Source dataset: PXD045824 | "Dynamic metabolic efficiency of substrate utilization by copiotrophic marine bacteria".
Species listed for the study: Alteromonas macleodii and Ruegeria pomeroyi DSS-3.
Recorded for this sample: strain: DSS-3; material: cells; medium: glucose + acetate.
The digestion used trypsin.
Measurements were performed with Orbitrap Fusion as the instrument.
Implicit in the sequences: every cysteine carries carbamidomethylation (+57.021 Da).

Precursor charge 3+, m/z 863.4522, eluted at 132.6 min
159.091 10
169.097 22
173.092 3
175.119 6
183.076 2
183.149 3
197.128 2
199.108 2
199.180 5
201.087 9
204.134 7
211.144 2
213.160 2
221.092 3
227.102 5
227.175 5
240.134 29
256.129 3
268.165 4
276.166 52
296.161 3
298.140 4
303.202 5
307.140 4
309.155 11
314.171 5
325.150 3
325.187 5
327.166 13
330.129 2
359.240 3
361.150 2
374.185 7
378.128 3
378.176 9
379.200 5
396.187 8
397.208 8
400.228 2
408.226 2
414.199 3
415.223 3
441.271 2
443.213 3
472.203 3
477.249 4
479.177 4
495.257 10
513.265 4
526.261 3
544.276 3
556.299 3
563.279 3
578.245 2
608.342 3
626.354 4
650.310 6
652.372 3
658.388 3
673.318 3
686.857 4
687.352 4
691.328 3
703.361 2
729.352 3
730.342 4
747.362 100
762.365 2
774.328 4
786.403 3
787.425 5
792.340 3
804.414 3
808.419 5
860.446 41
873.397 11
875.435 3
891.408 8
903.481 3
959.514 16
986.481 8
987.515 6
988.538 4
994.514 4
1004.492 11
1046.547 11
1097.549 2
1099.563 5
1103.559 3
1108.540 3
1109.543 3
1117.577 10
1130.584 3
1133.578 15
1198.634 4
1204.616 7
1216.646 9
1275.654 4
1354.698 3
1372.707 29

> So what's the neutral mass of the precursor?
2587.335 Da, where the mass equals 3 times (m/z − 1.00728).

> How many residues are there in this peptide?
25 residues in total.

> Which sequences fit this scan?
EALTFDDVLLVPAASSVLPSTADTR (0.99)

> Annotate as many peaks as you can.
175.12 [y1], 276.17 [y2], 563.28 [y5], 650.31 [y6], 747.36 [y7], 374.19 [y7++], 860.45 [y8], 959.51 [y9], 1046.55 [y10], 1133.58 [y11], 1204.62 [y12], 1275.65 [y13], 1372.71 [y14], 686.86 [y14++], 201.09 [b2], 314.17 [b3], 415.22 [b4], 792.34 [b7], 891.41 [b8], 1004.49 [b9], 1117.58 [b10], 1216.65 [b11], 729.35 [y7-H2O], 730.34 [y7-NH3], 1354.70 [y14-H2O], 183.08 [b2-H2O], 296.16 [b3-H2O], 397.21 [b4-H2O], 544.28 [b5-H2O], 774.33 [b7-H2O], 873.40 [b8-H2O], 986.48 [b9-H2O], 1099.56 [b10-H2O], 1198.63 [b11-H2O], 173.09 [a2], 169.10 [internal PA], 183.15 [internal LP-CO], 197.13 [internal VP], 199.18 [internal LL-CO], 211.14 [internal LP], 213.16 [internal VL], 227.18 [internal LL], 240.13 [internal PAA], 268.17 [internal VPA], 327.17 [internal PAAS], 330.13 [internal DDV], 378.13 [internal FDD], 414.20 [internal PAASS], 441.27 [internal DVLL], 443.21 [internal DDVL], 472.20 [internal PSTAD], 479.18 [internal TFDD], 513.27 [internal PAASSV]